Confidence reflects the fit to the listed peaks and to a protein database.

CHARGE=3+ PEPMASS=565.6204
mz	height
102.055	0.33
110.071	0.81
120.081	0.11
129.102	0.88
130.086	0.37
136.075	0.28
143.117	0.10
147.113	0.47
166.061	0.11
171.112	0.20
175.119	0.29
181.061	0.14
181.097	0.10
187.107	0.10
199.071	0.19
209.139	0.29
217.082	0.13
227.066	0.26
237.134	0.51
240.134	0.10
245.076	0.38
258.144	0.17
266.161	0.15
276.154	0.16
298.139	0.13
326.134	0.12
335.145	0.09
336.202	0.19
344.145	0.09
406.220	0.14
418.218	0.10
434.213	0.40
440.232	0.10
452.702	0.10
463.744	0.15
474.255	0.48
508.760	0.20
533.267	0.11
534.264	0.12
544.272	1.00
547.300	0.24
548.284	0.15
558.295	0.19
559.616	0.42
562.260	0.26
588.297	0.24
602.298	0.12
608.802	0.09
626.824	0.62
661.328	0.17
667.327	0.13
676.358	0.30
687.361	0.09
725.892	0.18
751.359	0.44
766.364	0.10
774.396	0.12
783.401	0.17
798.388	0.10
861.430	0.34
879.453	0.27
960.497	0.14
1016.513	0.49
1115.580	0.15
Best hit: EDVVHVHKYNPTEK
Confidence: 0.99
Modifications: none
Chemical formula: C75H115N21O24
Monoisotopic mass: 1693.8424 Da
Bonds covered: 12 of 13
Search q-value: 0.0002
Measured neutral mass: 1693.839 Da
Residues whose order the peaks leave open: P11-T12
Annotation:
102.055,a1
110.071,Imm-H
129.102,y1-18
130.086,y1-17
136.075,Imm-Y
147.113,y1
209.139,VH-28 internal
217.082,a2
227.066,b2-18
237.134,VH internal
245.076,b2
258.144,y2-18
266.161,HK internal
276.154,y2
326.134,b3-18
336.202,VVH internal
344.145,b3
440.232,y7(2+)
463.744,b8-18(2+)
474.255,y4
508.760,y8(2+)
558.295,y9(2+)
559.616,precursor-18(3+)
562.260,b5-18
588.297,y5
602.298,b10-18(2+)
626.824,y10(2+)
661.328,b6-18
676.358,y11(2+)
725.892,y12(2+)
751.359,y6
766.364,b13-17(2+)
774.396,y13-18(2+)
783.401,y13(2+)
798.388,b7-18
879.453,y7
1016.513,y8
1115.580,y9

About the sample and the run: The biological source of the sample is Homo sapiens. Conditions of this sample: material: right atrium biopsy; clinical group: mitral valve regurgitation; fraction: 11. The protein sample was treated with trypsin for digestion. Note that the data were acquired on Q Exactive with HCD fragmentation.